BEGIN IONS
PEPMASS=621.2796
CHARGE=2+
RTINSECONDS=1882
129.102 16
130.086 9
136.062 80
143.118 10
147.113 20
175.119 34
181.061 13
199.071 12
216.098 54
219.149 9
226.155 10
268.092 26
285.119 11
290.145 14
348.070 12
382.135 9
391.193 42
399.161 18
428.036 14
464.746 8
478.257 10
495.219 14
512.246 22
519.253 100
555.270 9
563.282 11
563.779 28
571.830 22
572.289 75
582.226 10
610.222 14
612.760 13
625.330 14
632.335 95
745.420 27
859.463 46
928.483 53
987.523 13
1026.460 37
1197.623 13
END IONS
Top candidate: SQS(+79.97)NLIQTDR 99%
Monoisotopic mass: 1240.5449 Da | Matched intensity: 67% | Backbone bonds with an ion: 8 of 9 | Protein match: NADH-quinone oxidoreductase subunit E (nuoE, Q9I0J8) | Protein positions: 2-11 | Residues the ladder does not order: S1-Q2
Marked peaks:
y1 175.119
b2-NH3 199.071
b2 216.098
b3-H3PO4 285.119
y2 290.145
y3 391.193
b4-H3PO4 399.161
y8-H3PO4²⁺ 464.746
b5-H3PO4 512.246
y4 519.253
precursor-H3PO4²⁺ 572.289
a5 582.226
b5 610.222
precursor-NH3²⁺ 612.760
b6-H3PO4 625.330
y5 632.335
y6 745.420
y7 859.463
y8-H3PO4 928.483
y8 1026.460

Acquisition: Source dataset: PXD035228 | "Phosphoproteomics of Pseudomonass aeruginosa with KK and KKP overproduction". Species of origin: Pseudomonas aeruginosa PAO1. Sample details: strain: PAO1; genotype: overexpression of pfkA-pfkB-pfpC (KKP) from pHERD20T; treatment: L-arabinose induction; medium: LB with ampicillin. The enzyme used for digestion was trypsin. Tandem mass spectra were obtained on Q Exactive HF by means of HCD fragmentation.